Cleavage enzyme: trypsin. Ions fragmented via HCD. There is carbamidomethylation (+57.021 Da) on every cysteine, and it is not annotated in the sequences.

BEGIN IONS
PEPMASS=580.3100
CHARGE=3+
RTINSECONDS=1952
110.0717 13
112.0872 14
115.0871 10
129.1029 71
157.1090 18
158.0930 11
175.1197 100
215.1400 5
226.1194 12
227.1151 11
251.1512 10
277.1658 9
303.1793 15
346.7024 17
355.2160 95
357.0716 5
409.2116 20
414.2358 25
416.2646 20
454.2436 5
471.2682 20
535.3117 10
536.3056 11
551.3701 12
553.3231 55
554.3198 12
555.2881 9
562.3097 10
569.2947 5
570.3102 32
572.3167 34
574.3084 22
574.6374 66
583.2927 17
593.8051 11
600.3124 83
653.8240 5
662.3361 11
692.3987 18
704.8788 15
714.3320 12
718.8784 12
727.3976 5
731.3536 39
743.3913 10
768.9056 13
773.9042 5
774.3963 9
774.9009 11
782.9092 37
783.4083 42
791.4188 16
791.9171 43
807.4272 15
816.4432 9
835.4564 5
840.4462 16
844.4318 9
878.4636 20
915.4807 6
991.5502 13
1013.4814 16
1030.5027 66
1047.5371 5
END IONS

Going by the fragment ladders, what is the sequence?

Given a precursor m/z of 580.3100 and a charge of 3+, the neutral mass equals 1737.908 Da.

y series, read from the C-terminus, beginning at water plus a proton (19.018):
y1 175.1197: +156.1019 = R
y2 303.1793: +128.0596 = Q
y3 416.2646: +113.0853 = L/I
y4 553.3231: +137.0585 = H
Going from the last y ion to the whole peptide (MH+): 1185.59 = an unresolved gap

b fragments, read from the N-terminus, starting with one proton (1.007):
b(n) 471.2682: +470.2609 = an unresolved gap
b(n) 600.3124: +129.0442 = E
b(n) 731.3536: +131.0412 = M
b(n) 844.4318: +113.0782 = L/I
b(n) 915.4807: +71.0489 = A
b(n) 1030.5027: +115.0220 = D

Joining the ladders at b 1030.5027 and y 553.3231: 156.10 = R

Combined: <470.2609>EMLADRHLQR. These steps give only the mass of each gap. L is written for L/I.

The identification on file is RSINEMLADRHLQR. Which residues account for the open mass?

470.2609 Da is RSIN, whose residues add up to 470.260.
Calculated mass 1737.906 Da; observed 1737.908 Da.

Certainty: 0.99
Fragment matches:
* 175.1197 = y1
* 303.1793 = y2
* 416.2646 = y3
* 553.3231 = y4
* 277.1658 = y4^2
* 355.2160 = y5^2
* 570.3102 = y9^2
* 791.9171 = y13^2
* 471.2682 = b4
* 600.3124 = b5
* 731.3536 = b6
* 844.4318 = b7
* 915.4807 = b8
* 1030.5027 = b9
* 593.8051 = b10^2
* 662.3361 = b11^2
* 718.8784 = b12^2
* 782.9092 = b13^2
* 157.1090 = y1-18
* 158.0930 = y1-17
* 535.3117 = y4-18
* 692.3987 = y5-17
* 346.7024 = y5-17^2
* 807.4272 = y6-17
* 878.4636 = y7-17
* 991.5502 = y8-17
* 783.4083 = y13-17^2
* 227.1151 = b2-17
* 454.2436 = b4-17
* 583.2927 = b5-17
* 714.3320 = b6-17
* 1013.4814 = b9-17
* 653.8240 = b11-17^2
* 773.9042 = b13-18^2
* 774.3963 = b13-17^2
* 572.3167 = a5
* 816.4432 = a7
* 574.3084 = precursor-18^3
* 574.6374 = precursor-17^3
* 251.1512 = int. HL
* 110.0717 = immonium H
* 112.0872 = immonium R-17
* 774.9009 = b13-17^2 M+1